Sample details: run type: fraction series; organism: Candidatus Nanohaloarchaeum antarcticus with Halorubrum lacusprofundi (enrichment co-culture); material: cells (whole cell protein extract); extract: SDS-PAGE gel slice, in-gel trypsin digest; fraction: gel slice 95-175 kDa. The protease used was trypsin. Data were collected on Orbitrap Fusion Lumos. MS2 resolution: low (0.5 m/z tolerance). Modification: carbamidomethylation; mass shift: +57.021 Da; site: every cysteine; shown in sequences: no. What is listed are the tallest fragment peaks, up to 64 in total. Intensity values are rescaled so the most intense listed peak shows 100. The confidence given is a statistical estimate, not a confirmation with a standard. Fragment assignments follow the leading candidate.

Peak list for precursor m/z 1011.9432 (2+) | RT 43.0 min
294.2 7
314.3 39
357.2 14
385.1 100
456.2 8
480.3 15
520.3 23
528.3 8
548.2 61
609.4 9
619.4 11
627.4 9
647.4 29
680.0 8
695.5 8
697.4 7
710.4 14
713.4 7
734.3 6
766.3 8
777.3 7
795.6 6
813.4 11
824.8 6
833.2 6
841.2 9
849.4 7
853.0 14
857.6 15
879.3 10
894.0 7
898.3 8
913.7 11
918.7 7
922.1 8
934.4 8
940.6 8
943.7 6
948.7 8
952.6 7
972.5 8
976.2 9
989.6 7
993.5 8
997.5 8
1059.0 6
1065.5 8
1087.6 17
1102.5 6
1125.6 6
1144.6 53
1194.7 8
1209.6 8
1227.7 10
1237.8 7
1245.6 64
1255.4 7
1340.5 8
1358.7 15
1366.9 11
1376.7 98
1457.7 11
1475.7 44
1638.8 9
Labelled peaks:
294.2,y2 +FK
480.3,y4 +SV
609.4,y5 +E
710.4,y6 +T
857.6,y7 +F
972.5,y8 +D
1087.6,y9 +D
1144.6,y10 +G
1245.6,y11 +T
1376.7,y12 +M
1475.7,y13 +V
1638.8,y14 +Y
314.3,b3 +[-17.0265]-QAM
385.1,b4 +A
548.2,b5 +Y
647.4,b6 +V
879.3,b8 +MT
1358.7,y12-18
680.0,y12-18^2
1457.7,y13-18
357.2,a4
520.3,a5
619.4,a6
Possible sequences:
#1 [-17.0265]-QAMAYVMTGDDFTESVFK	99%
Modified residues: cyclisation to pyroglutamate on the N-terminus
Chemical formula: C90H131N19O30S2
Mass error: -1.6 ppm
Share of listed intensity explained: 68%
Observed mass: 2021.872 Da